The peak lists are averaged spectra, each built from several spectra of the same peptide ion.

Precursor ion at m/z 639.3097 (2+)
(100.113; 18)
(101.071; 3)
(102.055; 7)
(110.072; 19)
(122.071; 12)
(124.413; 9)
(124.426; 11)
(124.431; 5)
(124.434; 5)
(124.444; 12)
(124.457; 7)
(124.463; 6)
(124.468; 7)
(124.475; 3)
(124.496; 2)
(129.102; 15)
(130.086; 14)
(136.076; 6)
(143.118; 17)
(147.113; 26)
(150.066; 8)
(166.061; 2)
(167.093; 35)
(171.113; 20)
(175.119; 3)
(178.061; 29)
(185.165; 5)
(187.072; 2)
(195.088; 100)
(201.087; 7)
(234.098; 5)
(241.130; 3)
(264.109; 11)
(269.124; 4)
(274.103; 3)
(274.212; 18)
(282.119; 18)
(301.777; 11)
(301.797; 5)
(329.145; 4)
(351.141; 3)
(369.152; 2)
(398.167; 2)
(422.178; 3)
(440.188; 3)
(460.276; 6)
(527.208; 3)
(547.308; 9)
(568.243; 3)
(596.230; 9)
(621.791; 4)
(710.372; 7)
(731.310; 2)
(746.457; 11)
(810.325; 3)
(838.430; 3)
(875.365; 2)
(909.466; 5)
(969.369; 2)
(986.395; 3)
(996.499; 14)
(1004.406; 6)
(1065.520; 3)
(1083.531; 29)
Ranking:
* GHSSAQYSGEI(me)K (99%)
PTMs: methylation on I11; Elemental formula: C54H84N16O20; Calculated monoisotopic mass: 1276.6048 Da; Share of listed intensity explained: 60%; Backbone bonds with an ion: 10 of 11; Protein: Inhibitor of g-type lysozyme (pliG, P76002); Location: 34-45
Assignments:
* 147.113 = y1
* 274.212 = y2
* 460.276 = y4
* 547.308 = y5
* 710.372 = y6
* 838.430 = y7
* 909.466 = y8
* 996.499 = y9
* 1083.531 = y10
* 195.088 = b2
* 282.119 = b3
* 369.152 = b4
* 440.188 = b5
* 568.243 = b6
* 731.310 = b7
* 875.365 = b9
* 1004.406 = b10
* 129.102 = y1-H2O
* 130.086 = y1-NH3
* 1065.520 = y10-H2O
* 264.109 = b3-H2O
* 351.141 = b4-H2O
* 422.178 = b5-H2O
* 986.395 = b10-H2O
* 167.093 = a2
* 187.072 = internal GE
* 274.103 = internal SGE
* 101.071 = imm. Q
* 102.055 = imm. E
* 110.072 = imm. H
* 136.076 = imm. Y

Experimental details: Sample: Escherichia coli. For these spectra the fragmentation method was HCD.